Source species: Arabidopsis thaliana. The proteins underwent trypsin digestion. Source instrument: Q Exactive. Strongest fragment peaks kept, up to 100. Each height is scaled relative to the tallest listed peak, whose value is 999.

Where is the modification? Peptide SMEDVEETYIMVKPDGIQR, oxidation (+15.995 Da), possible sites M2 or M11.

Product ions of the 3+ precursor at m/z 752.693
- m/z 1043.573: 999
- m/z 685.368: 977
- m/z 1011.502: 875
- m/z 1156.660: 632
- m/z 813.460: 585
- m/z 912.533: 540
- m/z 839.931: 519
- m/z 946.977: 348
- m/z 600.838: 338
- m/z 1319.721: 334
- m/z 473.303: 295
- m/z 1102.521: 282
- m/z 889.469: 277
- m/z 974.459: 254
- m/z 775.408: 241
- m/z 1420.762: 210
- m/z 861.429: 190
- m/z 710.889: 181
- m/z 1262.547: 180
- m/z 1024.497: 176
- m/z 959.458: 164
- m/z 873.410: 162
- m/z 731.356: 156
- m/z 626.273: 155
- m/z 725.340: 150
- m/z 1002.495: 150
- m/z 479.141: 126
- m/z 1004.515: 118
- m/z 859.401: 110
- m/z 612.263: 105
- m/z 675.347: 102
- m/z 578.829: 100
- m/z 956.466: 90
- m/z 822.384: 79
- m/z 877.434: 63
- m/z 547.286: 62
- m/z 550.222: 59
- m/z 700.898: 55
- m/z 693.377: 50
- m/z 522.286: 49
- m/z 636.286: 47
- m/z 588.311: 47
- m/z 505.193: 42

There is a fit between y(17) 2+ at 1011.502, y(9) at 1043.573 and y(10) at 1156.660 and M2, and none between y(17) 2+ at 1011.502, y(9) at 1043.573 and y(10) at 1156.660 and M11. The site of modification is M2; the peptide is SM[+15.9949]EDVEETYIMVKPDGIQR.

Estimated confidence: 0.99
What each peak is: 479.141 (b(4)), 522.286 (y(9) 2+), 578.829 (y(10) 2+), 588.311 (y(5)), 685.368 (y(6)), 710.889 (y(12) 2+), 731.356 (precursor-CH4SO 3+), 775.408 (y(13) 2+), 813.460 (y(7)), 839.931 (y(14) 2+), 889.469 (y(15) 2+), 912.533 (y(8)), 946.977 (y(16) 2+), 1002.495 (y(17)-H2O 2+), 1011.502 (y(17) 2+), 1043.573 (y(9)), 1156.660 (y(10)), 1319.721 (y(11)), 1420.762 (y(12))